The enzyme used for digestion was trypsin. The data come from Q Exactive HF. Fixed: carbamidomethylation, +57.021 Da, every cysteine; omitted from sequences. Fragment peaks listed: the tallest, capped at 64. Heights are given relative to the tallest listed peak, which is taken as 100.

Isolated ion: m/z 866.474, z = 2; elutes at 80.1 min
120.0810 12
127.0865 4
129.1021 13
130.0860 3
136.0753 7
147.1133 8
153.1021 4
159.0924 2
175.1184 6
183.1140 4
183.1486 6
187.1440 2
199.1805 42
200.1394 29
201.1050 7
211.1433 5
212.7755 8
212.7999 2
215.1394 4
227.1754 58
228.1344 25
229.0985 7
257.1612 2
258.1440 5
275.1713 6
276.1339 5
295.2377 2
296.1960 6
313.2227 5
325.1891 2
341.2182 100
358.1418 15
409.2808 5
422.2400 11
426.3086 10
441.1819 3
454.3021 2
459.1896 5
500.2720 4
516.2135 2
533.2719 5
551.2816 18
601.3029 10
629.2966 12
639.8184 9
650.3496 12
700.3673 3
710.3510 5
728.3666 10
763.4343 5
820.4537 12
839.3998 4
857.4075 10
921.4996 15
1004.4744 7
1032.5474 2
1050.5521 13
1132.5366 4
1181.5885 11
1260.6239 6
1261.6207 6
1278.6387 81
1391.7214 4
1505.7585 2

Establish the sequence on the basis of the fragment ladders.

The precursor m/z of 866.474 at charge 2+ translates to a neutral mass of 1730.933 Da.

Reading from the C-terminal end, the y series starts at water plus a proton (19.018):
y1 147.1133: +128.0955 = K
y2 275.1713: +128.0580 = Q
y3 422.2400: +147.0687 = F
y4 551.2816: +129.0416 = E
y5 650.3496: +99.0680 = V
y6 763.4343: +113.0847 = L/I
y7 820.4537: +57.0194 = G
y8 921.4996: +101.0459 = T
y9 1050.5521: +129.0525 = E
y10 1181.5885: +131.0364 = M
y11 1278.6387: +97.0502 = P
y12 1391.7214: +113.0827 = L/I
y13 1505.7585: +114.0371 = N
Gap from the last y ion to MH+: 226.18 = a mass that would fit L/I + L/I

b ladder, read from the N-terminal end, beginning with a proton (1.007):
b2 227.1754: +226.1681 = a mass that would fit L/I + L/I
b3 341.2182: +114.0428 = N
b4 454.3021: +113.0839 = L/I

These steps get as far as {226.1681}NLPMETGLVEFQK, leaving the gaps open. Mass does not tell L from I, so L stands for either.

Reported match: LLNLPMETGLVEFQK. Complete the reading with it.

226.1681 = LL (calculated 226.168)
Its calculated mass is 1730.928 Da, and the precursor gives 1730.933.

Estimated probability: 0.99
Marked peaks: immonium F at 120.0810, y_1-H2O at 129.1021, y_1-NH3 at 130.0860, y_1 at 147.1133, internal LP-CO at 183.1486, a_2 at 199.1805, internal LN-CO at 200.1394, internal PM-CO at 201.1050, internal LP at 211.1433, b_2 at 227.1754, internal LN at 228.1344, internal PM at 229.0985, y_2-H2O at 257.1612, y_2-NH3 at 258.1440, y_2 at 275.1713, internal FQ at 276.1339, a_3 at 313.2227, internal NLP at 325.1891, b_3 at 341.2182, internal PME at 358.1418, y_3 at 422.2400, a_4 at 426.3086, b_4 at 454.3021, internal PMET at 459.1896, internal PMETG at 516.2135, y_4-H2O at 533.2719, y_4 at 551.2816, internal PMETGL at 629.2966, y_11²⁺ at 639.8184, y_5 at 650.3496, y_6 at 763.4343, y_7 at 820.4537, y_8 at 921.4996, y_9 at 1050.5521, y_10 at 1181.5885, y_11-H2O at 1260.6239, y_11-NH3 at 1261.6207, y_11 at 1278.6387, y_12 at 1391.7214, y_13 at 1505.7585